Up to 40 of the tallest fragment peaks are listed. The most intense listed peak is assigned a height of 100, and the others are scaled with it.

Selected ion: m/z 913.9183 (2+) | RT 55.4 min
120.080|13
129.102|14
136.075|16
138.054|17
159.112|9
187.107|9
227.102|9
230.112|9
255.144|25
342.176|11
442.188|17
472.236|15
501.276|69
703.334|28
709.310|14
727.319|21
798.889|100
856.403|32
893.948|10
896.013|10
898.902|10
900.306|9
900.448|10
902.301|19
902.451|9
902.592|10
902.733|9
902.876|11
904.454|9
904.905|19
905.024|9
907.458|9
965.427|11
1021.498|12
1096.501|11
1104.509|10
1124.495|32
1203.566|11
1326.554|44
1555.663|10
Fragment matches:
m/z 120.080: F immonium
m/z 230.112: internal TQ
m/z 255.144: y2-NH3
m/z 342.176: y3-NH3
m/z 501.276: y5
m/z 703.334: y7
m/z 798.889: y14++
m/z 856.403: y15++
m/z 904.905: p-H2O++
m/z 965.427: y9
m/z 1096.501: a9
m/z 1104.509: y10-NH3
m/z 1124.495: b9
m/z 1203.566: y11-NH3
m/z 1326.554: b11
m/z 1555.663: b14
Leading candidate: DDTQFVRFDSDAASPR (90%)
PTMs: none
Chemical formula: C77H115N23O29
Monoisotopic mass: 1825.8231 Da
Intensity explained: 60%
Bonds covered: 6 of 15
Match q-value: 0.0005

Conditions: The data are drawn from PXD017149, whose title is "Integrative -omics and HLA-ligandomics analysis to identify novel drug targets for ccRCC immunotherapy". Species: Homo sapiens. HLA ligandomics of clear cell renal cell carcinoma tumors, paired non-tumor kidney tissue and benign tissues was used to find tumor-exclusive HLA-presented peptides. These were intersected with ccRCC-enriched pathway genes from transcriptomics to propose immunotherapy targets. The sample: material: tumor tissue; clinical group: clear cell renal cell carcinoma; extract: HLA class II peptides (Tü39 and L243 immunoprecipitation). No protease step here; the peptides were measured undigested. These are HCD spectra acquired on LTQ Orbitrap.